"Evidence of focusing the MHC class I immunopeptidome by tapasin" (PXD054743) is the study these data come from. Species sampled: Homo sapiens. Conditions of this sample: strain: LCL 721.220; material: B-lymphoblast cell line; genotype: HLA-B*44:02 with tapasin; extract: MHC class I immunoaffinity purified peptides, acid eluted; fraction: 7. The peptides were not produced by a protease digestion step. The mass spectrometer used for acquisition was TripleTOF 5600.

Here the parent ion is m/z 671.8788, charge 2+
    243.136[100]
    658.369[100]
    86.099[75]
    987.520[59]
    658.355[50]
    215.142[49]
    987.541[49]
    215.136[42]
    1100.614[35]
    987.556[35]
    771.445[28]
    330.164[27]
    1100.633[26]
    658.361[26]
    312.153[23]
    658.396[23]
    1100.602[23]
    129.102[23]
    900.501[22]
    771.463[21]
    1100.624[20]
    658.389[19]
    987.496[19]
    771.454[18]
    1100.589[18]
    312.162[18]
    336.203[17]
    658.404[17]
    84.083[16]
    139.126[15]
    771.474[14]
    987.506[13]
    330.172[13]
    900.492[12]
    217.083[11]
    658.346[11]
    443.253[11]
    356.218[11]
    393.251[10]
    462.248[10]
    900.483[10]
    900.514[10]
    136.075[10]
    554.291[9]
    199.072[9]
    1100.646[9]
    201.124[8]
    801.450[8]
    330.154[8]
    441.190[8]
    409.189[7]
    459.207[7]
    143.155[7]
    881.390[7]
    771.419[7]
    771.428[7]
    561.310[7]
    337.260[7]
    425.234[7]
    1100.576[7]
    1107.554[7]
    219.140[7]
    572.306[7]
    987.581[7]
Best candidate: IEISELPVRTW (99%)
Modifications: none
Error: +10.3 ppm
Matched intensity: 39%
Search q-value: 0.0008
Protein: DNA topoisomerase 2-alpha (TOP2A, P11388)
Taxon: Homo sapiens
Neutral mass: 1341.743 Da
Assignments:
- imm L/I, 86.099
- a2, 215.142
- b2, 243.136
- b3, 356.218
- b4-H2O, 425.234
- b4, 443.253
- internal-EISE, 459.207
- y3, 462.248
- b5-H2O, 554.291
- y4, 561.310
- y5, 658.369
- y6, 771.454
- y7, 900.492
- y8, 987.520
- y9, 1100.614